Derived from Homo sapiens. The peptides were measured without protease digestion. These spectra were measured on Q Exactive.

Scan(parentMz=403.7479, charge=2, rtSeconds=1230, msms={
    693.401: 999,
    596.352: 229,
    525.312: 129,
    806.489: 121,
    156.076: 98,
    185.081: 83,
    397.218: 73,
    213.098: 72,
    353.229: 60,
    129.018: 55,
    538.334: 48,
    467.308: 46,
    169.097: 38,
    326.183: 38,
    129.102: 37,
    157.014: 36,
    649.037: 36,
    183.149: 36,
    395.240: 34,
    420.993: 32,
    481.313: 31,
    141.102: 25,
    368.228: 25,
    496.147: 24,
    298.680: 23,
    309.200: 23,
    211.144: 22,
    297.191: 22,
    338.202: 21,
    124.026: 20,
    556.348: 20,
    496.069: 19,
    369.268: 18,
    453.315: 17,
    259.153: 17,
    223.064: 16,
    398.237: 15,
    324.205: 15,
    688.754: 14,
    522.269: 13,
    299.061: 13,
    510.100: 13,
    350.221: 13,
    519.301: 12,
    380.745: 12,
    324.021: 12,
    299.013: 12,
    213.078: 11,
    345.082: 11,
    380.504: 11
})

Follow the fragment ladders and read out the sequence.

Precursor at m/z 403.7479 and 2+, hence neutral mass 805.481 Da.

The y series goes from the C-terminus, and its starting value is water plus a proton (19.018):
y1 156.076: +137.058 = H
y2 213.098: +57.022 = G
y3 326.183: +113.085 = L/I
y4 397.218: +71.035 = A
y5 525.312: +128.094 = K
y6 596.352: +71.040 = A
y7 693.401: +97.049 = P
Delta mass, final y ion to intact peptide (MH+): 113.09 = L/I

b ions in order from the N-terminus, measured from a proton (1.007):
b2 211.144: +210.137 = perhaps L/I + P (order unknown)
b? 481.313: +270.169 = an unread stretch
MH+ - H2O - last b ion: 307.16 = an unread stretch

The peptide matched here is LPAKAIGH; its mass is calculated as 805.481 Da. The steps do not tell L from I, so the letters chosen there are not shown by the ladders.

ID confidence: 0.99
Marked peaks:
- 141.10: int. PA-CO
- 156.08: y1
- 169.10: int. PA
- 183.15: a2
- 211.14: b2
- 213.10: y2
- 297.19: int. PAK
- 298.68: y6²⁺
- 326.18: y3
- 368.23: int. PAKA
- 397.22: y4
- 453.32: a5
- 481.31: b5
- 525.31: y5
- 538.33: int. PAKAIG
- 596.35: y6
- 693.40: y7
- 806.49: p